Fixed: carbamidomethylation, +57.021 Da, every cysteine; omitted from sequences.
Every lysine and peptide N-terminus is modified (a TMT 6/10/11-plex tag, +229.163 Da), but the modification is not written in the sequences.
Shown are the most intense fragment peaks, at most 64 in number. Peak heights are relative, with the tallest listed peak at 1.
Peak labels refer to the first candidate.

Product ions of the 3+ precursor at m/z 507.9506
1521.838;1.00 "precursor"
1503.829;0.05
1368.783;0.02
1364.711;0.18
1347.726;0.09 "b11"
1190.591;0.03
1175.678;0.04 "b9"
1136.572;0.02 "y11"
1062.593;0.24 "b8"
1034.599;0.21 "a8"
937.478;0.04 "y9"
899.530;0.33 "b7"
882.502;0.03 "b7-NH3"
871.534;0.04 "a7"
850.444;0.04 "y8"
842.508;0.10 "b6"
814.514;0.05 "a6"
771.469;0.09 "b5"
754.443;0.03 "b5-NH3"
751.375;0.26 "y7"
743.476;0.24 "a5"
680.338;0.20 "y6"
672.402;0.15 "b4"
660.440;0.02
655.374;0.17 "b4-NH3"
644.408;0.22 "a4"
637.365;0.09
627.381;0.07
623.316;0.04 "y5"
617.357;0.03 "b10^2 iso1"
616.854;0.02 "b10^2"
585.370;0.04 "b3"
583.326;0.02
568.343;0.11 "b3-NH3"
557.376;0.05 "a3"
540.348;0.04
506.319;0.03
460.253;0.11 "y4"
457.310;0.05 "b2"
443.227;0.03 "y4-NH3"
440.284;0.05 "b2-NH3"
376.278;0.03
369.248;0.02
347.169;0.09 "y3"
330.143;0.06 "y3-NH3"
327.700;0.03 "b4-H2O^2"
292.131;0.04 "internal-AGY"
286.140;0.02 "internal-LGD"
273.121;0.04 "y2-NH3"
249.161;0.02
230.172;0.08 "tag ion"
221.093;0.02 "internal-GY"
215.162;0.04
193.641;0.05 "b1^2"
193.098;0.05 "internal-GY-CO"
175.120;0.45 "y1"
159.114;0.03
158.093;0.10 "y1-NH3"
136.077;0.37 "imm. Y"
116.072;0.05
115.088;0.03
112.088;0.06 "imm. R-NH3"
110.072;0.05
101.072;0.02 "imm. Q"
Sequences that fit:
  RAQSVAGYLGDR [0.99]
Calculated mass: 1520.8262 Da
Intensity explained: 87%
Bond coverage: 11 of 11
Species: Cupriavidus necator
Measured neutral mass: 1520.830 Da
Residues whose order the peaks leave open: none

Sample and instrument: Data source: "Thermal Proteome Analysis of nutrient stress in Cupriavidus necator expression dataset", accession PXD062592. The sample originates from Cupriavidus necator H16. Digestion was done with trypsin. The instrument in this experiment was Q Exactive. Fragment peaks have been charge-reduced to 1+ wherever their charge could be determined.